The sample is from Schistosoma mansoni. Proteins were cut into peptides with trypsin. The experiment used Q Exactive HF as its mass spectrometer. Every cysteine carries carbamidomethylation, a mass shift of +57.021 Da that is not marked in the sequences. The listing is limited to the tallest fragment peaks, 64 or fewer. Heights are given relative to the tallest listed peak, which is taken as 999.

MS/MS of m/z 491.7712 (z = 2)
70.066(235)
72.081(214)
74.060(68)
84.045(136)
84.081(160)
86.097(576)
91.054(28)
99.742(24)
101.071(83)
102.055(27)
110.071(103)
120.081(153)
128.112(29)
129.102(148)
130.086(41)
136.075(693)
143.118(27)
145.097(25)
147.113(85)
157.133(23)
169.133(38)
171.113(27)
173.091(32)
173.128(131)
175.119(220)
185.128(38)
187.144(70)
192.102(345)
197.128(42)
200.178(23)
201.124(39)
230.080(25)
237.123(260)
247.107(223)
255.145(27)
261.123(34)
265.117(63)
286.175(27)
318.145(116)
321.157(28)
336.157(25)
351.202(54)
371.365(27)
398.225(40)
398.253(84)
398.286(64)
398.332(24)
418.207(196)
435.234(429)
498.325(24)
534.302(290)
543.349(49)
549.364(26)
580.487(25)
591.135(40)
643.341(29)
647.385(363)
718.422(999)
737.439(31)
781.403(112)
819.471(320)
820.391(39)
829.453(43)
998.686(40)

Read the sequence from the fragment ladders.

Precursor (2+) at m/z 491.7712: neutral mass 981.528 Da.

y ladder, read from the C-terminal end, beginning with water plus a proton (19.018):
y1 175.119: +156.101 = R
y3 435.234: +260.115 = possibly L/I + M(+15.99), or P + Y
y4 534.302: +99.068 = V
y5 647.385: +113.083 = L/I
y6 718.422: +71.037 = A
y7 819.471: +101.049 = T
Gap between the last y ion and the whole peptide (MH+): 163.06 = Y

The b-ion series, read from the N-terminus, with a start of 1.007 (one proton):
b2 265.117: +264.110 = possibly T + Y
b3 336.157: +71.040 = A

What the steps support is YTALV[260.115 Da]R; they leave the rest open. L = Leu or Ile.

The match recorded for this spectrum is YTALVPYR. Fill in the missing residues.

- PY: calculated 260.116, observed 260.115
The peptide's calculated mass is 981.528 Da.

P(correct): 0.99
Fragment assignments: 70.07 = imm(P), 72.08 = imm(V), 74.06 = imm(T), 86.10 = imm(L/I), 136.08 = imm(Y), 145.10 = internal TA-CO, 157.13 = internal AL-CO, 169.13 = internal VP-CO, 173.09 = internal TA, 175.12 = y1, 185.13 = internal AL, 197.13 = internal VP, 237.12 = a2, 247.11 = b2-H2O, 261.12 = internal PY, 265.12 = b2, 286.18 = internal TAL, 318.15 = b3-H2O, 321.16 = y2-NH3, 336.16 = b3, 351.20 = y6-NH3 2+, 418.21 = y3-NH3, 435.23 = y3, 534.30 = y4, 647.39 = y5, 718.42 = y6, 819.47 = y7